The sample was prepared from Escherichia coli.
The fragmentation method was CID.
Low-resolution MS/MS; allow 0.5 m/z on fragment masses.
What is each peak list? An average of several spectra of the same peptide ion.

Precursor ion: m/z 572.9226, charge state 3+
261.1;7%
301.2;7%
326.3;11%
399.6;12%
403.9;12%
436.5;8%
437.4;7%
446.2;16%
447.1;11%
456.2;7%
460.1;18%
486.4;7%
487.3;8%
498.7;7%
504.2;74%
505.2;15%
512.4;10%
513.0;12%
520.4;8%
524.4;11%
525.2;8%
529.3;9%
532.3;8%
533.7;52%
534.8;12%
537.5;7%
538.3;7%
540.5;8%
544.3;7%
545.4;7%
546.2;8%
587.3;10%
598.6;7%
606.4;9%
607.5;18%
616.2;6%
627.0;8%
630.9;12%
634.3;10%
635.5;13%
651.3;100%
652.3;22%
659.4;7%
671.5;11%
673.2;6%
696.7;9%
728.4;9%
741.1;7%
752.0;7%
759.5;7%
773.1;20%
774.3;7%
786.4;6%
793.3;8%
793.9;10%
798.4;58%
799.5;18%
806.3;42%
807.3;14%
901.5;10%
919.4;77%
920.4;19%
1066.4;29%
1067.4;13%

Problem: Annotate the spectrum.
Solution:
y6	651.3
b9	919.4
y5	504.2
y7	798.4
b10^2	533.7
b8	806.3
b10	1066.4
y6+i	652.3
y14^2	773.1
b9+i	920.4
b9^2	460.1
b11^2	607.5
y7+i	799.5
y5+i	505.2
b8+i	807.3
b10+i	1067.4
b8^2	403.9
y6^2	326.3
b13^2	671.5
y6-NH3	634.3
y10^2	587.3
b12-H2O^2	627.0
b5	487.3
y8^2	456.2
b6	544.3
b7	659.4
y2	261.1
y12^2	673.2

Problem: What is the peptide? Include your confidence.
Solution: TAAQDGDM[Oxidation]IFFGADNK
Match probability: 99%
Close rivals: none in contention

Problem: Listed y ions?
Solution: y2, y5, y6, y7, y8, y10, y12 and y14.